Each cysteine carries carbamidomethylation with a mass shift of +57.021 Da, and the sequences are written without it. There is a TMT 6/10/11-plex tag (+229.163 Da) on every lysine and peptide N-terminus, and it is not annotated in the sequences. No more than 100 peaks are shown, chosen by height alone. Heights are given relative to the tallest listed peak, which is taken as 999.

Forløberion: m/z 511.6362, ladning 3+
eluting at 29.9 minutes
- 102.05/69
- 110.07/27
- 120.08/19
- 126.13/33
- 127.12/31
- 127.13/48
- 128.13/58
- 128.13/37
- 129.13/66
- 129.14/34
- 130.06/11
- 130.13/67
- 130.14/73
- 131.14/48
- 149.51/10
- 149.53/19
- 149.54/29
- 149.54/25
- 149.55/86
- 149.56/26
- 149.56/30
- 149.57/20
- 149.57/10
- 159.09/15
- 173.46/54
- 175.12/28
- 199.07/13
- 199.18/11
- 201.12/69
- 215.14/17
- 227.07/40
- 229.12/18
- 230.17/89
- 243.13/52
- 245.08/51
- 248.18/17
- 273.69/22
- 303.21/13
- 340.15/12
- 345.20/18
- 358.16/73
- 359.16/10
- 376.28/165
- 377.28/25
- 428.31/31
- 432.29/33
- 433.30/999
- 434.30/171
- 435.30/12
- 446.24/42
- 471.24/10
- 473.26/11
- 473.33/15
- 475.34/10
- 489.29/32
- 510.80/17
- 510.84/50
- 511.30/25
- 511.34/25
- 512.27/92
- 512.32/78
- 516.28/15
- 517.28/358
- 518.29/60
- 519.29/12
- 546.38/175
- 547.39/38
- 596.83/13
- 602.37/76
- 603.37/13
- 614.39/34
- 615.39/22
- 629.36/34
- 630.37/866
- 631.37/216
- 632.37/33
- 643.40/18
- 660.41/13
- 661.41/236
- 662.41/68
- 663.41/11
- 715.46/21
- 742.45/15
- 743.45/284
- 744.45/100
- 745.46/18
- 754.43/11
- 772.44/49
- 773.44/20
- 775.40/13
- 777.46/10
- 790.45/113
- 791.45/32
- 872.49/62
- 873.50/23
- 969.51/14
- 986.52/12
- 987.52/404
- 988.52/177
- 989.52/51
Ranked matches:
1. DTALLEDLGK 99%
Modifications: only the fixed ones
Precursor mass error: +0.3 ppm
Explained intensity: 85%
Bonds covered: 9 of 9
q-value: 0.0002
Interpreted peaks: immonium E (102.05), tag reporter (126.13), tag reporter (127.12), tag reporter (127.13), tag reporter (128.13), tag reporter (128.13), tag reporter (129.13), tag reporter (129.14), tag reporter (130.13), tag reporter (130.14), tag reporter (131.14), internal DL-CO (201.12), internal LE-CO (215.14), internal ED-H2O (227.07), internal DL (229.12), cleaved tag (230.17), internal LE (243.13), internal ED (245.08), y3^2 (273.69), internal LED-H2O (340.15), b1 (345.20), internal LED (358.16), internal LED iso1 (359.16), y1 (376.28), y1 iso1 (377.28), y2 (433.30), y2 iso1 (434.30), y2 iso2 (435.30), b2 (446.24), internal LLED (471.24), a3 (489.29), b3 (517.28), b3 iso1 (518.29), b3 iso2 (519.29), y3 (546.38), y3 iso1 (547.39), a4 (602.37), a4 iso1 (603.37), b4 (630.37), b4 iso1 (631.37), b4 iso2 (632.37), y4-H2O (643.40), y4 (661.41), y4 iso1 (662.41), y4 iso2 (663.41), a5 (715.46), b5 (743.45), b5 iso1 (744.45), b5 iso2 (745.46), y5-H2O (772.44), y5-H2O iso1 (773.44), y5 (790.45), y5 iso1 (791.45), b6 (872.49), b6 iso1 (873.50), b7-H2O (969.51), b7 (987.52), b7 iso1 (988.52), b7 iso2 (989.52)

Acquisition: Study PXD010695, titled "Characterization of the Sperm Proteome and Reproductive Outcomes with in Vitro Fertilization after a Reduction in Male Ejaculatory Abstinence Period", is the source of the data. Material from Homo sapiens was analysed. Sample conditions: material: sperm from semen; clinical group: normal. The sample was digested using trypsin. Instrument: Orbitrap Fusion; fragmentation: HCD.